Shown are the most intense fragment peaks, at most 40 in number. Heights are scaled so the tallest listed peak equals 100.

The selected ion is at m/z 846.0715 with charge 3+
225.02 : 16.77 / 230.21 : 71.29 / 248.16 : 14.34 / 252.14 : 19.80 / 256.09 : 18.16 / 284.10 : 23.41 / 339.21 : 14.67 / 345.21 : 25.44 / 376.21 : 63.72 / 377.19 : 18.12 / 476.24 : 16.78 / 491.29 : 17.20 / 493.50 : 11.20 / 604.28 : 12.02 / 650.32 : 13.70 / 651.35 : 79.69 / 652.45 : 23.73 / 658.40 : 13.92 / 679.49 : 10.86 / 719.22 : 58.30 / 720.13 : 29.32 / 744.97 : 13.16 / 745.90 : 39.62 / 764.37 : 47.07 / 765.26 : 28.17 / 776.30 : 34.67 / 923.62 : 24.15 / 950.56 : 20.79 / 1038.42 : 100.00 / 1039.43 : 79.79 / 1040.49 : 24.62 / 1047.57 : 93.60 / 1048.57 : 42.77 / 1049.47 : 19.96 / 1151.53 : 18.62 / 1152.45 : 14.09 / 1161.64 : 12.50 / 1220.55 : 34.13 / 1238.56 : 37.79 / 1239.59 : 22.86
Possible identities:
* (+229.16)-DMQDGFDISHNPWIC(+57.02)DK(+229.16) (near certain, 99%)
Formula: C105[13C]8H168N26[15N]2O34S2
Theoretical neutral mass: 2535.1928 Da
Bonds covered: 15 of 16
Protein: Leucine-rich HEV glycoprotein (Lrg1, Q91XL1)
Taxon: Mus musculus
Identified fragments:
y1: 376.21
y2: 491.29
y3: 651.35
y4: 764.37
y5: 950.56
y6: 1047.57
y7: 1161.64
y8^2: 650.32
b1: 345.21
b2: 476.24
b3: 604.28
b4: 719.22
b5: 776.30
b7: 1038.42
b8: 1151.53
b9: 1238.56
b9-H2O: 1220.55
b10-H2O^2: 679.49
y1 M+1: 377.19
y3 M+1: 652.45
b4 M+1: 720.13
y4 M+1: 765.26
b7 M+1: 1039.43
y6 M+1: 1048.57
b8 M+1: 1152.45
b9 M+1: 1239.59

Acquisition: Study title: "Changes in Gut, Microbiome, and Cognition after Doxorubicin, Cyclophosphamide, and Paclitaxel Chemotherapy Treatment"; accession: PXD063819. This sample is of Mus musculus origin. Mice were treated with chemotherapy (doxorubicin, cyclophosphamide and paclitaxel) to relate intestinal inflammation, gut microbiome changes and cognitive changes. Proteins were quantified in one TMT multiplex combining treated and control samples, split into basic-pH super-fractions. The digesting enzyme was trypsin. Instrument used: Orbitrap Eclipse. Fragment m/z values are accurate only to about 0.5.